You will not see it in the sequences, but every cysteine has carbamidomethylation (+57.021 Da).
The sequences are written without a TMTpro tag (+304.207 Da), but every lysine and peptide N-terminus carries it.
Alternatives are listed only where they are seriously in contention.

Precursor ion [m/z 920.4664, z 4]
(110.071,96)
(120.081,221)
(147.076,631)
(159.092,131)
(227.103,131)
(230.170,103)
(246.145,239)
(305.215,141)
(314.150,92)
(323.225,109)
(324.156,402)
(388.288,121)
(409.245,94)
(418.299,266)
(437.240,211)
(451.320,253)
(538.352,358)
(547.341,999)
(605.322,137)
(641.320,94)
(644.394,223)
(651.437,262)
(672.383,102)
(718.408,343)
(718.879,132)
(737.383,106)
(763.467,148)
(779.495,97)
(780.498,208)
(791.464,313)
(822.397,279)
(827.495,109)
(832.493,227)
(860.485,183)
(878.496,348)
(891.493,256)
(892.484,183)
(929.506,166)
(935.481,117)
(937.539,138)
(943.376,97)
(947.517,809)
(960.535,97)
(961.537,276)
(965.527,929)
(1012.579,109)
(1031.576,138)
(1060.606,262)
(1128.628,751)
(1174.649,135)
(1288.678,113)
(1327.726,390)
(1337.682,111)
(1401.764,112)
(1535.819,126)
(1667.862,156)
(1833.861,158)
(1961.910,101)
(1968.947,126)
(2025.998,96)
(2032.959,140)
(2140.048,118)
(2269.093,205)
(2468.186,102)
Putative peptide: IEPFSSPPELPDVM[Oxidation]KPQDSGGSANEQAVQ (prob. 90%)
Share of listed intensity explained: 45%; Bond coverage: 10 of 28; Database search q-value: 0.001; Precursor neutral mass: 3677.836 Da
Assignments: 547.34 b2, 965.53 b6, 947.52 b6-H2O, 147.08 y1, 324.16 int PPE, 878.50 b5, 791.46 b4, 418.30 b1, 891.49 int PDVM[Oxidation]K, 246.15 y2, 644.39 b3, 120.08 Imm-F, 437.24 int PPEL, 860.49 b5-H2O, 763.47 a4, 305.22 whole tag, 1288.68 b9, 1401.76 b10

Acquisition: Taxon: Rattus norvegicus. The sample: material: hippocampus; time: young adult (8 weeks old at start); tmt mix: ethanol gavage and water gavage rats; fraction: 23. The digesting enzyme was trypsin. The instrument in this experiment was Q Exactive HF.